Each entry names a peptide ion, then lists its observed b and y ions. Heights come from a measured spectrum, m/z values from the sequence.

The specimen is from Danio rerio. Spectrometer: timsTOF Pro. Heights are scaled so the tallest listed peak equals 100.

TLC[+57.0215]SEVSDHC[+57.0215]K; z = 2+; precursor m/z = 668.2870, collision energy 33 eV
    {1121.4351, 74} y9
    {1029.4305, 40} b9
    {961.4044, 28} y8
    {874.3723, 31} y7
    {777.3447, 33} b7
    {745.3298, 11} y6
    {646.2614, 100} y5
    {591.2443, 14} b5
    {559.2293, 11} y4
    {444.2024, 54} y3
    {375.1697, 32} b3
    {307.1435, 76} y2
    {215.1390, 34} b2

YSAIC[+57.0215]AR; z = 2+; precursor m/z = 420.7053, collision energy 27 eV
    {677.3399, 33} y6
    {590.3079, 100} y5
    {519.2708, 35} y4
    {435.2238, 12} b4
    {406.1867, 36} y3
    {251.1026, 6} b2
    {246.1561, 7} y2

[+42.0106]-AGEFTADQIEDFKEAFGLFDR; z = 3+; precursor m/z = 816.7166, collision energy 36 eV
    {1168.0475, 78} y20(2+)
    {1082.5629, 35} y9
    {1075.0155, 36} y18(2+)
    {1001.4813, 56} y17(2+)
    {954.4680, 25} y8
    {950.9574, 84} y16(2+)
    {915.4388, 87} y15(2+)
    {857.9254, 18} y14(2+)
    {825.4254, 44} y7
    {737.3541, 36} y12(2+)
    {607.3198, 65} y5
    {550.2984, 84} y4
    {477.7376, 100} y8(2+)
    {447.1874, 62} b4
    {300.1190, 71} b3